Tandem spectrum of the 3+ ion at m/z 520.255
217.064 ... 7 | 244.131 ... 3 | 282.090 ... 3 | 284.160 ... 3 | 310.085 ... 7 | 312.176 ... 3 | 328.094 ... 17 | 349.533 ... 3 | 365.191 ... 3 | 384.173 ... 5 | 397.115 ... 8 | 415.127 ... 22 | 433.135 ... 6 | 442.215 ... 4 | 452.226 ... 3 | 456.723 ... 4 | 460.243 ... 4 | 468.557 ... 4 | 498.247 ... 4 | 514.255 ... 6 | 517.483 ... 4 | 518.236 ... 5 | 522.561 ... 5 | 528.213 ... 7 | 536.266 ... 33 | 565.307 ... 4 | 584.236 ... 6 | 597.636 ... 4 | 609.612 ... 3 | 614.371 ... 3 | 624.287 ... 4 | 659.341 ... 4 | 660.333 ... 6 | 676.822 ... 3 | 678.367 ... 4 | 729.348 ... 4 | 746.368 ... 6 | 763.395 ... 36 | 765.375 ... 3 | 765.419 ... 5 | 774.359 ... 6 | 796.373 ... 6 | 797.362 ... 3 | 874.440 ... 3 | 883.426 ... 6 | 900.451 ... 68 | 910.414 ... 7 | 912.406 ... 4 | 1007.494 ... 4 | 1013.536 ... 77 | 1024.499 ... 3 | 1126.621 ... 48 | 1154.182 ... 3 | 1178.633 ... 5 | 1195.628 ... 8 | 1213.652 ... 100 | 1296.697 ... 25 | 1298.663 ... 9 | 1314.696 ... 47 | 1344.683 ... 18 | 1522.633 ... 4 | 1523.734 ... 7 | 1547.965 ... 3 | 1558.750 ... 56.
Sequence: C[+39.9949]TTSILHNLSHHR, 0.70; or anything else, 0.30
What each peak is:
1213.652 y10+
1013.536 y8+
900.451 y7+
1558.750 precursor+
1126.621 y9+
1314.696 y11+
763.395 y6+
536.266 y4+
1296.697 y11-H2O+
415.127 b4-H2O+
328.094 b3-H2O+
1195.628 y10-H2O+
910.414 b8+
528.213 b5-H2O+
217.064 a2+
746.368 y6-NH3+
514.255 precursor-H2O+++
433.135 b4+
796.373 b7+
883.426 y7-NH3+
442.215 y7-NH3++
624.287 b11++
452.226 internal HNLS
312.176 y2+
365.191 internal LHN

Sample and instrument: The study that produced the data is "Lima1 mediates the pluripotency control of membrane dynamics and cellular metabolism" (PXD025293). The specimen is from Mus musculus. Sample details: treatment: proximity-dependent biotinylation of Lima1 interactors; extract: anti-biotin antibody enrichment of biotinylated peptides. Protease used: trypsin. For these measurements the instrument was timsTOF Pro. The peak lists were processed by MaxQuant, which moves fragments of known charge to their 1+ m/z.